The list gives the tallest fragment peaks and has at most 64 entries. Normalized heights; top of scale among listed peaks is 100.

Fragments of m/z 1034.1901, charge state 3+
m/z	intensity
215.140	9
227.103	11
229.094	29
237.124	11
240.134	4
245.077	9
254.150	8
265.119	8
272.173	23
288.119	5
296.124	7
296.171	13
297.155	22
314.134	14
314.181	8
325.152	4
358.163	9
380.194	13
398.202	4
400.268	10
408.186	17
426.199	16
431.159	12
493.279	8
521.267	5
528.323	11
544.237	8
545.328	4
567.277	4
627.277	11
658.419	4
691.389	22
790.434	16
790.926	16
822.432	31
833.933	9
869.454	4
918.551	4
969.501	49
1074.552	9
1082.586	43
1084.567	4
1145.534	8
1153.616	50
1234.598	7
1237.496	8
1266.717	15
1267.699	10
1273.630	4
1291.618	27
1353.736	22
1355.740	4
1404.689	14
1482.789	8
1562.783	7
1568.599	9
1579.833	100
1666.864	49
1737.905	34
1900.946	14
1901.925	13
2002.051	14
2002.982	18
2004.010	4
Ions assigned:
272.173,y2 +PR
400.268,y3 +K
528.323,y4 +Q
691.389,y5 +Y
822.432,y6 +M
969.501,y7 +F
1082.586,y8 +L
1153.616,y9 +A
1266.717,y10 +L
1353.736,y11 +S
1482.789,y12 +E
1579.833,y13 +P
1666.864,y14 +S
833.933,y14 2+
1737.905,y15 +A
869.454,y15 2+
1900.946,y16 +Y
229.094,b3 +GNG
325.152,b4-NH3
426.199,b5-NH3
215.140,int(LT)
227.103,int(PE)
237.124,int(TY-CO)
245.077,int(DE)
265.119,int(TY)
296.124,int(SPE-H2O)
314.134,int(SPE)
358.163,int(IDE)
431.159,int(DEW)
544.237,int(IDEW)
Proposed peptides:
1) GNGLTIDEWLTYASPESLALFMYQKPR, firm, 99%
PTMs: none; Formula: C142H214N34O42S; Protein match: Lysine--tRNA ligase (lysS, A0A1I7MXR0); Position in protein: 306-332; Neutral mass: 3099.548 Da; Order not fixed by the main ion series: G1-G3, L4-T11, P26-R27

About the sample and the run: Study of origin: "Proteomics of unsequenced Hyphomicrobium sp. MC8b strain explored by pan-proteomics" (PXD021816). The analysed material came from Hyphomicrobium sp. MC8b. Experimental condition: strain: MC8b; material: cells; medium: mineral minimal medium; time: exponential phase; genome: PRJEB40967. Protease used: trypsin. Mass spectrometer used: Q Exactive HF.